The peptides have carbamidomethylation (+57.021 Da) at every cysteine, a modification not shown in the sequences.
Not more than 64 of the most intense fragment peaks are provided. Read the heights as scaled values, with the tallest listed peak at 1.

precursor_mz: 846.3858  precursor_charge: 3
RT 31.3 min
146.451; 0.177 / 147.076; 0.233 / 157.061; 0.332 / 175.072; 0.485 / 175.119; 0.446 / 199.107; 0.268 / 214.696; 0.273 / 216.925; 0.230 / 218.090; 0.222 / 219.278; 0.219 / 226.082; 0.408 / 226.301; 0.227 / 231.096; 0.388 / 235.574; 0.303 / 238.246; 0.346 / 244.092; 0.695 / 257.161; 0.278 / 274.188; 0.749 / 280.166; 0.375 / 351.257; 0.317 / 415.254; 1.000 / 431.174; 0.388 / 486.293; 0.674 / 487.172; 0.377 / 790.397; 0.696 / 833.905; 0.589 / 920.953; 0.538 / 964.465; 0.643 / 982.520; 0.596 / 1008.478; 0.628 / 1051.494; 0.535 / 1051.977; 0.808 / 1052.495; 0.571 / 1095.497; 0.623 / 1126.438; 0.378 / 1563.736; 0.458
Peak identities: 175.119 [y1+ +R], 274.188 [y2+ +V], 790.397 [y13++], 920.953 [y16++ +SSS], 964.465 [y17++ +S], 1051.494 [y19++ +SS], 175.072 [b2+ +SS], 257.161 [y2-NH3+], 157.061 [b2-H2O+], 244.092 [b3-H2O+], 147.076 [a2+]
Likeliest peptide: SSSSSSSSSSSPQSERPFTFSEVR
Reliability: 90%
Mods: none; Mass error: +1.7 ppm; Matched intensity: 34%; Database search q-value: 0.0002; Peptide ends: one end was not made by the enzyme; Stretches of unproven order: P12-E22

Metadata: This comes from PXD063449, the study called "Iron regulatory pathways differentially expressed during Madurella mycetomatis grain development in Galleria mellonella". The sample under study is from Madurella mycetomatis. Mycelia grown 7 days in iron-deplete medium, ground in liquid nitrogen, SDS lysis, FASP tryptic digest; 250 ng peptides on Dionex RSLCnano with Q Exactive, 2 h 13 min gradient, Top15 DDA; Proteome Discoverer search. Sample details: strain: MM55; material: mycelia; treatment: iron limitation; time: 7 days; medium: iron-deplete yeast nitrogen base with glucose and glutamine, pH 6.5; extract: SDS lysate, FASP tryptic digest. Cleaved with trypsin. MS instrument: Q Exactive | fragmentation: HCD.